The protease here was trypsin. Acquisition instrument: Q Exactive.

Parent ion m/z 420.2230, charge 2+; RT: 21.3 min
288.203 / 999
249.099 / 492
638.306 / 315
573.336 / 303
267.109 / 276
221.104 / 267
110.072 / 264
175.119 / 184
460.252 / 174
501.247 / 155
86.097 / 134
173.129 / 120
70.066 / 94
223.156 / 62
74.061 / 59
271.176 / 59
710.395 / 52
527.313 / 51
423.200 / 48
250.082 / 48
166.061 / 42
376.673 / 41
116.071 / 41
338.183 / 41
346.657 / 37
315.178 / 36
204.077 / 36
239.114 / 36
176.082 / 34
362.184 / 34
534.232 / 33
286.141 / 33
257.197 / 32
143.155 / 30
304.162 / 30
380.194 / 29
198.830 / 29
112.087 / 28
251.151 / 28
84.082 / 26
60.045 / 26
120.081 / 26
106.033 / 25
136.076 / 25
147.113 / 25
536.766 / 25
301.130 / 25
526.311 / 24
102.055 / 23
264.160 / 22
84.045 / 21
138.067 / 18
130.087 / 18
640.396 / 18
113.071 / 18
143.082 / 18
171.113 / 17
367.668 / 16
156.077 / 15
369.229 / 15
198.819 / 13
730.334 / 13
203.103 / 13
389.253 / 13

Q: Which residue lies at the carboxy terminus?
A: Arginine (R).

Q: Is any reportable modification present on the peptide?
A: No reportable modification.

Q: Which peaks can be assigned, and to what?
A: 175.119 y1 +R | 288.203 y2 +I | 460.252 y4 +GD | 573.336 y5 +I | 710.395 y6 +H | 267.109 b2 +EH | 380.194 b3 +I | 271.176 y2-NH3 | 249.099 b2-H2O | 362.184 b3-H2O | 534.232 b5-H2O | 102.055 a1 | 239.114 a2 | 171.113 int IG | 223.156 int HI-CO | 251.151 int HI | 286.141 int IGD | 423.200 int HIGD | 84.045 imm E-H2O | 86.097 imm L/I | 110.072 imm H | 112.087 imm R-NH3

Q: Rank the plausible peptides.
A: EHIGDIR
Estimated probability: 0.99

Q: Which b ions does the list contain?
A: b2 and b3.

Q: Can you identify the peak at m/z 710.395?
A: Identity of m/z 710.395: y6 - the last 6 residues (HIGDIR), charge 1+.